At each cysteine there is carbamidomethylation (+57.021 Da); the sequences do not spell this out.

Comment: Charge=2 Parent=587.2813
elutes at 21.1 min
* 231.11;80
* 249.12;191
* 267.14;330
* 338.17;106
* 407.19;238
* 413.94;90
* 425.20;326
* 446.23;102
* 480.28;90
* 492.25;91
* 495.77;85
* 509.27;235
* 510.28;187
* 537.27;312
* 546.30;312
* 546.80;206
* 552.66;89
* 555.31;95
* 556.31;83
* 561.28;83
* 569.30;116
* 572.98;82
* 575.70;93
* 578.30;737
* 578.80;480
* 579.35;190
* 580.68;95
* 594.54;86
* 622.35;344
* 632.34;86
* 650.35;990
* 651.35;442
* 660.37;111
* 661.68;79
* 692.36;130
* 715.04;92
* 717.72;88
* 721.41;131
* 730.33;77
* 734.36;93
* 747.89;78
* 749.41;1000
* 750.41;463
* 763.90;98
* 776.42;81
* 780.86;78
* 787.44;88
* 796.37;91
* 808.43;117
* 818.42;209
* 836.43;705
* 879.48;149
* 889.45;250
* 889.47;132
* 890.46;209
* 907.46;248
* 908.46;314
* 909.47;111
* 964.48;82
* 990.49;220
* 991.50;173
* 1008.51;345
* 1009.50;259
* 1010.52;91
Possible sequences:
1. GDLNHLVSATM[Oxidation] (high)
Modified residues: oxidation on M11
Chemical formula: C48H80N14O18S
Backbone bonds with an ion: 6 of 10
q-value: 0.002
Measured neutral mass: 1172.548 Da
Residues whose order the peaks leave open: G1-H5
Explained peaks: 249.12 y2-H2O, 267.14 y2, 338.17 y3, 407.19 y4-H2O, 425.20 y4, 509.27 a5, 537.27 b5, 578.30 precursor-H2O++, 632.34 b6-H2O, 650.35 b6, 651.35 b6 isotope, 721.41 a7, 749.41 b7, 750.41 b7 isotope, 808.43 a8, 818.42 b8-H2O, 836.43 b8, 879.48 a9, 889.45 b9-H2O, 907.46 b9, 990.49 b10-H2O, 1008.51 b10, 1009.50 b10 isotope

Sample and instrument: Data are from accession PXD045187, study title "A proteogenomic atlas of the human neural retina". Organism(s): Homo sapiens. Digestion was done with chymotrypsin. Data were collected on timsTOF Pro 2. Fragment masses are of low resolution, good to about 0.5 m/z.